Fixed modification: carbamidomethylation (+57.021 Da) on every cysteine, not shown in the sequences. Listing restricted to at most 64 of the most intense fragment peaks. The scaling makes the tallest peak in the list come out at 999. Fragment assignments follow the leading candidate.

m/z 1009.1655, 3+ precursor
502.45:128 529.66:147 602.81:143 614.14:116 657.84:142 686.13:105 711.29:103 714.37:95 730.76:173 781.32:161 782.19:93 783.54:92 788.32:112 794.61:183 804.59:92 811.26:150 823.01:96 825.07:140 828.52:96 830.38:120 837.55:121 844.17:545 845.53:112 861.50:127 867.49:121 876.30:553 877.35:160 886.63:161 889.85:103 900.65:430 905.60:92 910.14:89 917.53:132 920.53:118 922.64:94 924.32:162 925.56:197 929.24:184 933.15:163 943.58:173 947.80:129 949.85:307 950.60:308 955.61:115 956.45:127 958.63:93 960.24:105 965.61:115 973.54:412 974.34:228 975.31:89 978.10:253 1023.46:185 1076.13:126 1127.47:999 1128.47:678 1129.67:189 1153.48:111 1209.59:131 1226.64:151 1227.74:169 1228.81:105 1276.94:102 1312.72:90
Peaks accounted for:
1127.47  y11+
1128.47  y11+ isotope
876.30  b7+ or y16++
844.17  b14++
900.65  b15++
973.54  y9+
949.85  b16++
1226.64  y12+
788.32  y7+
783.54  y15++
Shortlist:
* DM(ox)SLQWVGPDEWLLIVPGGQELAAEQK	85%
* something unlisted	15%
Mods: oxidation on M2
Monoisotopic mass: 3024.4903 Da
Precursor mass error: -5.2 ppm
Bonds covered: 6 of 26
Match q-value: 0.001
Protein match: Sarcosine oxidase subunit gamma (soxG, Q88R08)
Protein positions: 84-110
Organism: Pseudomonas putida

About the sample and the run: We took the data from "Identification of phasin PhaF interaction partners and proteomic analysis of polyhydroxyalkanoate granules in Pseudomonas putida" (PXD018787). The sample was obtained from Pseudomonas putida KT2440. Sample conditions: strain: KT2440; material: PHA granules; medium: M63 nitrogen-limited minimal medium with 15 mM sodium octanoate; time: 24 hours; extract: sucrose gradient granule isolation. The proteins had been digested by trypsin. Acquisition: CID on LTQ Orbitrap Velos. Fragments were measured at unit resolution, so match them within 0.5 m/z.